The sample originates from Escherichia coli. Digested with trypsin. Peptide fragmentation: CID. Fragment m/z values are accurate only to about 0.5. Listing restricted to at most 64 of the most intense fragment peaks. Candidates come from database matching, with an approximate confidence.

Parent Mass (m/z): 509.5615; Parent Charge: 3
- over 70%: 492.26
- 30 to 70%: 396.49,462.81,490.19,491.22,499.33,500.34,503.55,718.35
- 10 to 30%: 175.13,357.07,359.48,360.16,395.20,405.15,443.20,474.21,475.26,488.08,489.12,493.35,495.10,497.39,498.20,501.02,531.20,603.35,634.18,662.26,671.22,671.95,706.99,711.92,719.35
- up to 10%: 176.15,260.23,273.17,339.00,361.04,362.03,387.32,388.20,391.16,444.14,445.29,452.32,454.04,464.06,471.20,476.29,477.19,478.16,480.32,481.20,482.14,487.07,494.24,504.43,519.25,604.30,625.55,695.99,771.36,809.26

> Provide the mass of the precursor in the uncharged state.
In daltons, 1525.663, from (m/z − 1.00728) × 3.

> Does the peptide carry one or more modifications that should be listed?
None to report.

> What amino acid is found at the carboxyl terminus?
The residue is lysine (K).

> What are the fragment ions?
718.35 y6+
503.55 p-H2O+++
490.19 y4+
462.81 b9++
671.22 y12++
719.35 y6+ isotope
405.15 b8++ or y11+++
603.35 y5+
706.99 y13++
634.18 b12++
395.20 y7++
481.20 y9++
604.30 y5+ isotope
809.26 b8+
260.23 y2+
519.25 b10++
452.32 b4+

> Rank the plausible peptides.
NAEHNDGADIDDLK
Chance of being right: 99%

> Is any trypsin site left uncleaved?
None were missed.

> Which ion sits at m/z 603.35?
m/z 603.35 corresponds to y5+, i.e. the last 5 residues (IDDLK), charge 1+.

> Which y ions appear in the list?
y2, y4, y5, y6, y7, y9, y12 and y13.

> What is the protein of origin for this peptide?
Large ribosomal subunit protein uL22 (rplV, P61177), residues 57 to 70.